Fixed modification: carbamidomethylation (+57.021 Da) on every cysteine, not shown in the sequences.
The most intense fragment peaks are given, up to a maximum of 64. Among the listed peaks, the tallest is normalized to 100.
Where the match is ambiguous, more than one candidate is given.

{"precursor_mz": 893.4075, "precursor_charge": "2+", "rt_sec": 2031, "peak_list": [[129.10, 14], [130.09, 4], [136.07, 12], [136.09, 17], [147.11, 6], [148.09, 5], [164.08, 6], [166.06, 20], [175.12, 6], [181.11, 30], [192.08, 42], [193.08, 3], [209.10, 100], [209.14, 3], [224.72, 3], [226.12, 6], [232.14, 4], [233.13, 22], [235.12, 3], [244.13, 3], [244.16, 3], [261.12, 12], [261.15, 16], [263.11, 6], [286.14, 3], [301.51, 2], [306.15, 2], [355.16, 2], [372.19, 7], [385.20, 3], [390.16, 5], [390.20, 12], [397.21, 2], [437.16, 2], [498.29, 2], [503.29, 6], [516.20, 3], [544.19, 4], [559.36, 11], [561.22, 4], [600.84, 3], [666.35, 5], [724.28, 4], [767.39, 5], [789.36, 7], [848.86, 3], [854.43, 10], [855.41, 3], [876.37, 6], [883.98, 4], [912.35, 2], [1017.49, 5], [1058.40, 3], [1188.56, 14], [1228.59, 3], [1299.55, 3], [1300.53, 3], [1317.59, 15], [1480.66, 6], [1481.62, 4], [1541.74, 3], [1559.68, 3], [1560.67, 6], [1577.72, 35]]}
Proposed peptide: AHPYEGNYSTYLENK
Posterior probability: 99%
Formula: C80H112N20O27; Calculated monoisotopic mass: 1784.8006 Da; Precursor error: -0.1 ppm; Bonds covered: 12 of 14; Observed mass: 1784.800 Da
Fragment ions: 129.10 = y1-H2O | 130.09 = y1-NH3 | 136.07 = Imm-Y | 147.11 = y1 | 181.11 = a2 | 209.10 = b2 | 244.13 = y2-NH3 | 261.15 = y2 | 306.15 = b3 | 372.19 = y3-H2O | 390.20 = y3 | 503.29 = y4 | 666.35 = y5 | 767.39 = y6 | 789.36 = y13++ | 854.43 = y7 | 1017.49 = y8 | 1188.56 = y10 | 1317.59 = y11 | 1480.66 = y12 | 1560.67 = y13-NH3 | 1577.72 = y13

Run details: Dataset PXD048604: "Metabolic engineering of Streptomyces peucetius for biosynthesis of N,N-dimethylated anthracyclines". The sample originates from Streptomyces peucetius subsp. caesius. Proteins were subjected to digestion with trypsin. Peptides were fragmented with HCD and the spectra were recorded on Q Exactive HF.